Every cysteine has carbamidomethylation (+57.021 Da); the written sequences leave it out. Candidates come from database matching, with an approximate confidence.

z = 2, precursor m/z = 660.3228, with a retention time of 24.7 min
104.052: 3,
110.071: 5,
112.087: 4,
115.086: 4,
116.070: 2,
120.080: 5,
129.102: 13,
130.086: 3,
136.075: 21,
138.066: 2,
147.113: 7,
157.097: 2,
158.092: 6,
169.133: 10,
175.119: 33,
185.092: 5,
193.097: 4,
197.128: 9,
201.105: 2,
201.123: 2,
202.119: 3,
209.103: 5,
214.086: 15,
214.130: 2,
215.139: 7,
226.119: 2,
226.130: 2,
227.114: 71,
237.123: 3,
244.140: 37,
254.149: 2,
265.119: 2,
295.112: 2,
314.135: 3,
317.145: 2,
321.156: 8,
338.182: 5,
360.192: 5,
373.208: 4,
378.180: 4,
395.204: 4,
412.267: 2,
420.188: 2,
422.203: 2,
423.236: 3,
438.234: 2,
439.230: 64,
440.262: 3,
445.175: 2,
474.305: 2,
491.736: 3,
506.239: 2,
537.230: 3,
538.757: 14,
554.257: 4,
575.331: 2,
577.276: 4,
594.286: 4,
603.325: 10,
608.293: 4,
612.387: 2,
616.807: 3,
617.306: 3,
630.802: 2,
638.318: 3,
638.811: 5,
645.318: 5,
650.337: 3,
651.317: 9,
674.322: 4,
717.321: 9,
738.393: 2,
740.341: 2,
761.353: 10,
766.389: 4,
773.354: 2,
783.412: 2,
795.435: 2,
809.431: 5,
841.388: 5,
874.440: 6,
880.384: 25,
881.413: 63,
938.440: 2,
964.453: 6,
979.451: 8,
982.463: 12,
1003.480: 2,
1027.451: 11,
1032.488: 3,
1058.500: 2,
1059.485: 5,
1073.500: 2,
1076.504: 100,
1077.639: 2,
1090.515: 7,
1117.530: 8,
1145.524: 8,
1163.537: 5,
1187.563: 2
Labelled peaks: imm(R-NH3) 112.087, imm(Y) 136.075, y1-NH3 158.092, PV-CO internal 169.133, y1 175.119, PV internal 197.128, b2-H2O 226.130, b2-NH3 227.114, TY-CO internal 237.123, b2 244.140, TY internal 265.119, y2-NH3 321.156, y2 338.182, PVY internal 360.192, a4 412.267, y3-NH3 422.203, b4-NH3 423.236, y3 439.230, b4 440.262, b8++ 491.736, y4-NH3 537.230, y8++ 538.757, y4 554.257, a5 575.331, b5 603.325, y9-NH3++ 608.293, y9++ 616.807, y9++ M+1 617.306, precursor-H2O++ 651.317, y5 717.321, a6 738.393, b6 766.389, y6 880.384, b7 881.413, b8-H2O 964.453, y7 979.451, b8 982.463, y8-H2O 1058.500, y8-NH3 1059.485, y8 1076.504, a9 1117.530, b9 1145.524
First choice: SRPVYYDTYR 99%
Chemical formula: C60H86N16O18; Calculated monoisotopic mass: 1318.6306 Da; Mass error: +0.3 ppm; Matched intensity: 72%; Backbone bonds with an ion: 9 of 9; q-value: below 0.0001; Order not shown by the fragments: none
Likely interfering peptide: FM(+15.99)GETYAQCAK, charge 2, m/z 661.28; its peaks: y1 147.113, b2 295.112, y3 378.180, y4 506.239, y5 577.276, y6 740.341, y7 841.388, y9 1027.451

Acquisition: The material is from Prevotella intermedia ATCC 25611 = DSM 20706. Sample details: strain: ATCC 25611; medium: brain-heart infusion and tryptic soy broth with hemin, vitamin K and cysteine; time: 24 h growth. Enzymatic digestion was performed using trypsin. MS/MS acquired on Orbitrap Fusion Lumos.